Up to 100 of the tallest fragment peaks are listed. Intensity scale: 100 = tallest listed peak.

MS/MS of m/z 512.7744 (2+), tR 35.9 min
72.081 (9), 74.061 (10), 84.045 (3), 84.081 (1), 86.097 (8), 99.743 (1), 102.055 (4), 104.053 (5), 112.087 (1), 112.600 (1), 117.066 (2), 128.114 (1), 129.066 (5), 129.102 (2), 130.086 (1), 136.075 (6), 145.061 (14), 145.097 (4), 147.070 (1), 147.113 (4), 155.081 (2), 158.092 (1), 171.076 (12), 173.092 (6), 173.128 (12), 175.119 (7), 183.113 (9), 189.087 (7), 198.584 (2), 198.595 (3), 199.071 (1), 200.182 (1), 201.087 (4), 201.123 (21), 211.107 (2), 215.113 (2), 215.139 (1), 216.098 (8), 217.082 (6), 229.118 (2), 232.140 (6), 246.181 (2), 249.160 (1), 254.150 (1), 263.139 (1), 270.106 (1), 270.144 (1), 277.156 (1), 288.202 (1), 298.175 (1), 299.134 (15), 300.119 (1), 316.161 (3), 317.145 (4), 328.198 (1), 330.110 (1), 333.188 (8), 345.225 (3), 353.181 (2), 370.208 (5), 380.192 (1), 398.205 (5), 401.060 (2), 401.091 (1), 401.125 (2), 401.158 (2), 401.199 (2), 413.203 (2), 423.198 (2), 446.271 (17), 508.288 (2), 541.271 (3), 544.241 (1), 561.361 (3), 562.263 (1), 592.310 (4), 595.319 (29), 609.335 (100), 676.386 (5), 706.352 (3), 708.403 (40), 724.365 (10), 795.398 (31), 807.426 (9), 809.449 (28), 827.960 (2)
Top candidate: SGATVYLTGR
How sure: 99%
Other candidates: none
Calculated monoisotopic mass: 1023.5349 Da | Intensity explained: 65% | Cleavages seen: 8 of 9 | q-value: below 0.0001 | Source protein: Dehydrogenase/reductase SDR family member 1 (A0A5K4F1L1) | Location: 29-38 | Observed mass: 1023.534 Da | Stretches of unproven order: S1-G2
Matched peaks:
ion	m/z
imm. V	72.081
imm. T	74.061
imm. L/I	86.097
imm. R-NH3	112.087
a2	117.066
int. GA	129.066
imm. Y	136.075
b2	145.061
int. AT-CO	145.097
int. AT-H2O	155.081
y1-NH3	158.092
int. AT	173.092
int. TV-CO	173.128
y1	175.119
int. TV-H2O	183.113
int. TV	201.123
y2-NH3	215.113
int. LT	215.139
b3	216.098
y2	232.140
int. YL-CO	249.160
int. VY	263.139
int. YL	277.156
b4-H2O	299.134
y3-NH3	316.161
b4	317.145
y3	333.188
b5-H2O	398.205
y4	446.271
y5-NH3	592.310
y5	609.335
y6	708.403
y7	809.449

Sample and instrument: The specimen is from Schistosoma mansoni. Sample details: material: esophageal fragment of adult worm; time: adult, 45 days after mouse infection. Proteins were subjected to digestion with trypsin. Instrument used: Q Exactive HF.